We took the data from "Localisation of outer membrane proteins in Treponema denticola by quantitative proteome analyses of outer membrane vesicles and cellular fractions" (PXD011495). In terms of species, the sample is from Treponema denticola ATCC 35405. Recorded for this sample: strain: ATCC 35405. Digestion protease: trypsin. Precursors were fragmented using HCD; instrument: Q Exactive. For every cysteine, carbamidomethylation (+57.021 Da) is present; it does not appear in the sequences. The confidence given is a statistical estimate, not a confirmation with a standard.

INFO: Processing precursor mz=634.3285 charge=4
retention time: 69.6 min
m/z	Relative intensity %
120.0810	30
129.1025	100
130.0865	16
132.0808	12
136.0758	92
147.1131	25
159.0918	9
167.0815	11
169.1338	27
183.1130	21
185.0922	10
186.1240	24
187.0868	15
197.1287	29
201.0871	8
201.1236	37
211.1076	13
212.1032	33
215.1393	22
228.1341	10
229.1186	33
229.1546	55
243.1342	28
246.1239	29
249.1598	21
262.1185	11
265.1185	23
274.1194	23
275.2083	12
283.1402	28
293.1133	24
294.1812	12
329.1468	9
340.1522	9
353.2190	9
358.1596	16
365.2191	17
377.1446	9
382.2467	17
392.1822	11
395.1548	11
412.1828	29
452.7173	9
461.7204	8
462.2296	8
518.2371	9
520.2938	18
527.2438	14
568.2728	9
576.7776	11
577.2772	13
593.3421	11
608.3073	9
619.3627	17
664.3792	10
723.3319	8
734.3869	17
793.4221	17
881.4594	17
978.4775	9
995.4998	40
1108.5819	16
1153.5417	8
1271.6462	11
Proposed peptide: GKPVPNAEIEVEYINFDVNMKK 99%
PTMs: none
Formula: C114H180N28O35S
Monoisotopic mass: 2533.2887 Da
Precursor mass error: -1.5 ppm
Explained intensity: 53%
Backbone bonds with an ion: 14 of 21
Species: Treponema denticola
Measured neutral mass: 2533.285 Da
What each peak is: 129.1025 [y1-H2O], 136.0758 [immonium Y], 995.4998 [y8], 120.0810 [immonium F], 412.1828 [internal-PNAE], 283.1402 [internal-PNA], 147.1131 [y1], 186.1240 [b2], 183.1130 [b4-NH3++], 520.2938 [y4], 382.2467 [b4], 619.3627 [y5], 881.4594 [y7], 793.4221 [b8], 365.2191 [b4-NH3], 734.3869 [y6], 358.1596 [internal-EVE], 130.0865 [y1-NH3], 1108.5819 [y9], 275.2083 [y2], 294.1812 [internal-PVP], 392.1822 [internal-VEY], 593.3421 [b6], 1271.6462 [y10], 664.3792 [b7], 340.1522 [internal-EVE-H2O], 377.1446 [internal-NFD], 978.4775 [y8-NH3], 329.1468 [internal-DVN], 608.3073 [internal-PVPNAE]